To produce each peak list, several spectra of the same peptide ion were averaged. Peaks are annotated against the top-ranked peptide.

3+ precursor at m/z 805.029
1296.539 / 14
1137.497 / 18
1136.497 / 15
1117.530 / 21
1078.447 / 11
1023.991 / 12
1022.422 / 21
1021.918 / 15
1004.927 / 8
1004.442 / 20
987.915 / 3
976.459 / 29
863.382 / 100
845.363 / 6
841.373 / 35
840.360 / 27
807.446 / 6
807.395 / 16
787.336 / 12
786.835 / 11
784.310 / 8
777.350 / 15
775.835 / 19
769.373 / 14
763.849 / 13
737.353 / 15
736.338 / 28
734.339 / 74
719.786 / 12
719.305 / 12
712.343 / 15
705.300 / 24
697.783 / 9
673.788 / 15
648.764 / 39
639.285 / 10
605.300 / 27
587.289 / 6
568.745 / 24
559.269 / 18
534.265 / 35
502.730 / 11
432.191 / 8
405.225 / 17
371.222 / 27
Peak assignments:
405.225  y3
534.265  y4
605.300  y5
734.339  y6
863.382  y7
432.191  y7^2+
976.459  y8
1136.497  y9
568.745  y9^2+
1296.539  y10
648.764  y10^2+
705.300  y11^2+
786.835  y12^2+
1021.918  y16^2+
1078.447  y17^2+
371.222  b3
712.343  b6
841.373  b7
1004.442  b8
502.730  b8^2+
1117.530  b9
559.269  b9^2+
639.285  b10^2+
719.305  b11^2+
775.835  b12^2+
840.360  b13^2+
1004.927  b16^2+
587.289  y5-H2O
845.363  y7-H2O
787.336  y12^2+ 13C
1022.422  y16^2+ 13C
1137.497  y9 13C
What it could be:
1. EKIPDEEYIC[+57.0215]C[+57.0215]LEEAEMVR (prob. 0.99)
Mods: carbamidomethylation on C10 and carbamidomethylation on C11
Formula: C101H161N25O37S3
Cleavages seen: 13 of 18
Order not shown by the fragments: E1-K2, P4-E6, M17-R19

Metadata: organism=Zea mays. The peptide ions were fragmented by CID.